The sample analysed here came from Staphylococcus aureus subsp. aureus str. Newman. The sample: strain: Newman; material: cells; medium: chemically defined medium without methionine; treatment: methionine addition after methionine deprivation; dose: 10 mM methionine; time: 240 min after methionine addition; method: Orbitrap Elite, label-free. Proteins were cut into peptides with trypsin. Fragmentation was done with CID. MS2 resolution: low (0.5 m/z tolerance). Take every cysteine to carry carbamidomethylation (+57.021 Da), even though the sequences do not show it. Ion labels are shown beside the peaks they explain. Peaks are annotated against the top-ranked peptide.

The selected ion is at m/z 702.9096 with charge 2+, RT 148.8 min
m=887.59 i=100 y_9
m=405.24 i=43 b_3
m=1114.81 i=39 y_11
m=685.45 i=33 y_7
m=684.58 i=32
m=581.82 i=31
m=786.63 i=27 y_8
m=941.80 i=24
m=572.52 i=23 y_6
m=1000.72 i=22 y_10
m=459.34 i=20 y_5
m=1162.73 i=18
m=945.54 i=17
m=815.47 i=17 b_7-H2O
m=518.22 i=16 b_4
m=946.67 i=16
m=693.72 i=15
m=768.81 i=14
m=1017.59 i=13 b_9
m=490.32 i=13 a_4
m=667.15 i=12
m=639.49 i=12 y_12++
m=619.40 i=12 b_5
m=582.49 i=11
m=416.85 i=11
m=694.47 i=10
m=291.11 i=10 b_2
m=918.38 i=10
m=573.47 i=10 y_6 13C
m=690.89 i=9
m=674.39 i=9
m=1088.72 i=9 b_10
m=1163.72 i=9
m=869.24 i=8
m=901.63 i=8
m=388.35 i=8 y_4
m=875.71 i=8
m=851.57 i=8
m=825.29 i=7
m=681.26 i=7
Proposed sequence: [+26.0157]-TYNITTLLAAAVK
P(correct): 85%
Not ruled out: none
Modifications: an acetaldehyde adduct on the N-terminus | Mass error: +1.6 ppm | Bond coverage: 10 of 12 | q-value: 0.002 | Protein: Probable malate:quinone oxidoreductase 2 (mqo2, P65424) | Position in protein: 342-354 | Order not fixed by the main ion series: A11-K13